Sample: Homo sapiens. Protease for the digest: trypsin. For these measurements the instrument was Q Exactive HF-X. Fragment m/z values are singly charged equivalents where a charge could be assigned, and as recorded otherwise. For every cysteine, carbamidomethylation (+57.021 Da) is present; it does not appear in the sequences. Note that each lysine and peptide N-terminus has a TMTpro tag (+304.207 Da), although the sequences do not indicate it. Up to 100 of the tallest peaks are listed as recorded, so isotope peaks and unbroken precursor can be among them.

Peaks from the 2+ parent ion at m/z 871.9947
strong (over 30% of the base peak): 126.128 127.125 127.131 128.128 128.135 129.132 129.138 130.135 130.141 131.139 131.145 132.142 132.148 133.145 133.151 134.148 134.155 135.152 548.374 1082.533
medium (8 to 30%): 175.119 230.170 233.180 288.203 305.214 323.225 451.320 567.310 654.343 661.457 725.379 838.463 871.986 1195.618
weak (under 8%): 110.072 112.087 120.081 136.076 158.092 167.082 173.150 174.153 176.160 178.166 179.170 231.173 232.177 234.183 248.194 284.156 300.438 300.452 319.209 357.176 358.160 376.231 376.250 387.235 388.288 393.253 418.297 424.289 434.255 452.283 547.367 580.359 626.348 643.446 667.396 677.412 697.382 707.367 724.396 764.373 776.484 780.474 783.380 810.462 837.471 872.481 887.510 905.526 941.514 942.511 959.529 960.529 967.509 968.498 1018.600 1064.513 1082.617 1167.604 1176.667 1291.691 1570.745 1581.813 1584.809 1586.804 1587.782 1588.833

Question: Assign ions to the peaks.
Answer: y1 at 451.320, y2 at 548.374, y3 at 661.457, y4 at 776.484, y5 at 905.526, b1 at 452.283, b2 at 567.310, b3 at 654.343, b4 at 725.379, b5 at 838.463, b6 at 967.509, b7 at 1082.533, b8 at 1195.618, y3-H2O at 643.446, y5-H2O at 887.510, b4-H2O at 707.367, b7-H2O at 1064.513, a1 at 424.289, a3 at 626.348, a4 at 697.382, internal LED at 358.160, imm(F) at 120.081, whole tag at 305.214, reporter at 126.128, reporter at 127.125, reporter at 127.131, reporter at 128.128, reporter at 128.135, reporter at 129.132, reporter at 129.138, reporter at 130.135, reporter at 130.141, reporter at 131.139, reporter at 131.145, reporter at 132.142, reporter at 132.148, reporter at 133.145, reporter at 133.151, reporter at 134.148, reporter at 134.155, reporter at 135.152

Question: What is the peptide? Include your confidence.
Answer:
* FDSALEDLPK, 99%

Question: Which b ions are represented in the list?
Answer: b1, b2, b3, b4, b5, b6, b7 and b8.

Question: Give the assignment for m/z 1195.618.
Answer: Peak at m/z 1195.618, assigned b8: the first 8 residues (FDSALEDL), charge 1+.

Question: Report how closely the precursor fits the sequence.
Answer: The calculated m/z is 871.9946, so the error is +0.1 ppm.